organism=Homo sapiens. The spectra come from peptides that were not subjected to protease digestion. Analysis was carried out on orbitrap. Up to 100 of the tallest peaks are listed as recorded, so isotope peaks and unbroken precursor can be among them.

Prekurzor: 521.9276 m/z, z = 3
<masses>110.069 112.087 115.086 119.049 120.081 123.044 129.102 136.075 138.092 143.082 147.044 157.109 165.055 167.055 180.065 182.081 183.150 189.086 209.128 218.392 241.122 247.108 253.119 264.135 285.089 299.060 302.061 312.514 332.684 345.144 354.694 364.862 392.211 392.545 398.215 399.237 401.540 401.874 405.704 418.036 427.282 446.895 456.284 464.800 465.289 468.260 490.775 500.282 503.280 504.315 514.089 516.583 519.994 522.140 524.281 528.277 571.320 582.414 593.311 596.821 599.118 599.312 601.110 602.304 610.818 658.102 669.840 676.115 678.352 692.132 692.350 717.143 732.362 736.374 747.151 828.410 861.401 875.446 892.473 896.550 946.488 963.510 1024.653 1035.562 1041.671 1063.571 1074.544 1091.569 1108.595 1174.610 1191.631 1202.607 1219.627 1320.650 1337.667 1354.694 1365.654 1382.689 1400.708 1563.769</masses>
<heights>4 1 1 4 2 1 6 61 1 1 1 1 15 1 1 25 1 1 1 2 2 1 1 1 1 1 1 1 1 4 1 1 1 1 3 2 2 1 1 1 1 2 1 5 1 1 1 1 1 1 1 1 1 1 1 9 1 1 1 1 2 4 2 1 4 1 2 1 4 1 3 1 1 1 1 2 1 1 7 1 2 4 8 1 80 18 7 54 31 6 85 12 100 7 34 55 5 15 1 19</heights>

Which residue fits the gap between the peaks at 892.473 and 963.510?
The interval measures 71.037 and matches alanine (A), residue mass 71.037.

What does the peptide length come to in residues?
The peptide is 12 residues long.

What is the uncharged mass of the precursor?
1562.761 Da, the result of (m/z minus 1.00728) times 3.

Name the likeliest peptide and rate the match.
RLEEAHRAQQYY
Match probability: 99%
Other possibilities: none found

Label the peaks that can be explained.
  110.069 imm. H
  112.087 imm. R-NH3
  136.075 imm. Y
  182.081 y1
  345.144 y2
  399.237 b3
  500.282 a4
  528.277 b4
  571.320 a5
  599.312 b5
  736.374 b6
  875.446 b7-NH3
  892.473 b7
  946.488 b8-NH3
  963.510 b8
  1063.571 a9
  1074.544 b9-NH3
  1091.569 b9
  1191.631 a10
  1202.607 b10-NH3
  1219.627 b10
  1354.694 a11
  1365.654 b11-NH3
  1382.689 b11
  1563.769 precursor

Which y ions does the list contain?
y1 and y2.